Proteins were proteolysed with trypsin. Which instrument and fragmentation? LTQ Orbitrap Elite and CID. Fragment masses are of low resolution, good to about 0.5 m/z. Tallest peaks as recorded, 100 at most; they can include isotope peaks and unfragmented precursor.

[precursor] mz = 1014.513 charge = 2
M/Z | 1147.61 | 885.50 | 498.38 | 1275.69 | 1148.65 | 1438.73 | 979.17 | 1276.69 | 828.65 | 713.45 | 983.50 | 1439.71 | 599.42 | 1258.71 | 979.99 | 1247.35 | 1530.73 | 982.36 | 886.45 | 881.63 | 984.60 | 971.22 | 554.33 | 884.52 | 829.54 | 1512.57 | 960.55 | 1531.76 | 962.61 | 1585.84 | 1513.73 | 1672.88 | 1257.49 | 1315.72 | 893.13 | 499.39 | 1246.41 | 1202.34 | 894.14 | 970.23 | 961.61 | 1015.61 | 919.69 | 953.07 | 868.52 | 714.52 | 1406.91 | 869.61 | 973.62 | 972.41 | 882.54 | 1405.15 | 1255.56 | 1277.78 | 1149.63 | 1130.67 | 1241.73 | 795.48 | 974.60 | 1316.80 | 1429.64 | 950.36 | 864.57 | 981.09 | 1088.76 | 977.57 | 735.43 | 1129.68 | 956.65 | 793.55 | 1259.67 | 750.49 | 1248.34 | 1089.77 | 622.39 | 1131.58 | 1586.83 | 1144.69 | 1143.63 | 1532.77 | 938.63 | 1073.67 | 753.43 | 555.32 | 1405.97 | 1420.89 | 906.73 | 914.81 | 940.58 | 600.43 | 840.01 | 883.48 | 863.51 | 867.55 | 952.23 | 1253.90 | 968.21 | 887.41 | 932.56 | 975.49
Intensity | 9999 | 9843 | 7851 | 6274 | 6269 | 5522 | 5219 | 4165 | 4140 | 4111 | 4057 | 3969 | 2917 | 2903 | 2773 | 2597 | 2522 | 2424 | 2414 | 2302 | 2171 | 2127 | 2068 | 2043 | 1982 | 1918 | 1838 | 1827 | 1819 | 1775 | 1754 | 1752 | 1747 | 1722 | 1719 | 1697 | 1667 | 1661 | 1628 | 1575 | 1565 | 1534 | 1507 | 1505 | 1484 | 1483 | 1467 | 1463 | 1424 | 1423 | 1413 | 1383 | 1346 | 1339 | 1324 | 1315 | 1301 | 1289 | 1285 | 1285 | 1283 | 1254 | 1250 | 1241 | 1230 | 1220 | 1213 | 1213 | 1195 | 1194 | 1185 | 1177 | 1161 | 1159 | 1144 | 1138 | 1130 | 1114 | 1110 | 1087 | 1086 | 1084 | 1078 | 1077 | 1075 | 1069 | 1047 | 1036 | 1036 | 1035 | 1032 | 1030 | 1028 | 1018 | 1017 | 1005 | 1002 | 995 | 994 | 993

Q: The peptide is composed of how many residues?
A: 17 residues.

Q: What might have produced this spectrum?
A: ELLSFYQFDGDNTPIIR
Posterior probability: 0.99

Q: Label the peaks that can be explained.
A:
mz,ion
1147.61,y10
885.50,y8
498.38,y4
1275.69,y11
1148.65,y10 M+1
1438.73,y12
1276.69,y11 M+1
828.65,y7
713.45,y6
983.50,y9-NH3
1439.71,y12 M+1
599.42,y5
1530.73,b13
886.45,y8 M+1
984.60,y9-NH3 M+1
829.54,y7 M+1
1531.76,b13 M+1
1585.84,y13
1672.88,y14
499.39,y4 M+1
868.52,y8-NH3
714.52,y6 M+1
1429.64,b12
735.43,b6-H2O
793.55,y13 2+
1586.83,y13 M+1
1143.63,b9
753.43,b6
600.43,y5 M+1
863.51,b7-H2O
867.55,y8-H2O

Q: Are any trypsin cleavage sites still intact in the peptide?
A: No missed sites.

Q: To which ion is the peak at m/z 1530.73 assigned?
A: At m/z 1530.73: b13, corresponding to the first 13 residues (ELLSFYQFDGDNT), charge 1+.

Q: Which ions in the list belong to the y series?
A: y4, y5, y6, y7, y8, y10, y11, y12, y13 and y14.